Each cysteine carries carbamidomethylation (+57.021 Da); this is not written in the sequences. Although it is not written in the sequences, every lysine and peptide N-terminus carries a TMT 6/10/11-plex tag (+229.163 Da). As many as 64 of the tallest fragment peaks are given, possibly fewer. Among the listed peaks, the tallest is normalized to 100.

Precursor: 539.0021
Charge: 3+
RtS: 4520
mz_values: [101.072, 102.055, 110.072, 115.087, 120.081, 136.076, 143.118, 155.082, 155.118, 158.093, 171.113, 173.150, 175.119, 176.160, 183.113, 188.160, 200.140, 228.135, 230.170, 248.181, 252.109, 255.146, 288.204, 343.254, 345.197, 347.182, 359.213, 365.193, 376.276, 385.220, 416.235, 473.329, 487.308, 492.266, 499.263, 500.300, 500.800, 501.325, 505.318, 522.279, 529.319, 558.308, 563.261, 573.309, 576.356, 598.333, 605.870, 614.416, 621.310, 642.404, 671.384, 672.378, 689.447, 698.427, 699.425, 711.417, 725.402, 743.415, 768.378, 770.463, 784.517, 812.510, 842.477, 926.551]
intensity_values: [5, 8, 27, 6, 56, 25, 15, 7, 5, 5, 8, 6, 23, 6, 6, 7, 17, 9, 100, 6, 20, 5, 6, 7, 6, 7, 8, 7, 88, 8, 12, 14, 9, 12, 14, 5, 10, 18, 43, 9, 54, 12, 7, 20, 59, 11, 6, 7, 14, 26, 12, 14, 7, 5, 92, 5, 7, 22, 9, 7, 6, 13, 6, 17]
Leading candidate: Q(deam)GLLGINIAEK (99%)
Modifications: deamidation on Q1; Molecular formula: C67[13C]8H129N15[15N]2O21; Monoisotopic mass: 1613.9758 Da; Precursor error: +5.4 ppm; Explained intensity: 56%; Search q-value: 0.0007; Source protein: Long-chain specific acyl-CoA dehydrogenase, mitochondrial (Acadl, P51174); Protein positions: 96-106; Measured neutral mass: 1613.984 Da; Order not shown by the fragments: none
Fragment matches: 102.055 is immonium E; 143.118 is internal GL-CO; 171.113 is internal GL; 200.140 is internal IN-CO; 228.135 is internal IN; 230.170 is whole tag; 359.213 is b1; 376.276 is y1; 416.235 is b2; 487.308 is y2-H2O; 501.325 is a3; 505.318 is y2; 529.319 is b3; 576.356 is y3; 642.404 is b4; 689.447 is y4; 699.425 is b5; 784.517 is a6; 812.510 is b6; 926.551 is b7

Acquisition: Origin (species): Mus musculus. Proteolytic enzyme: trypsin. What were the spectra measured on? Q Exactive HF.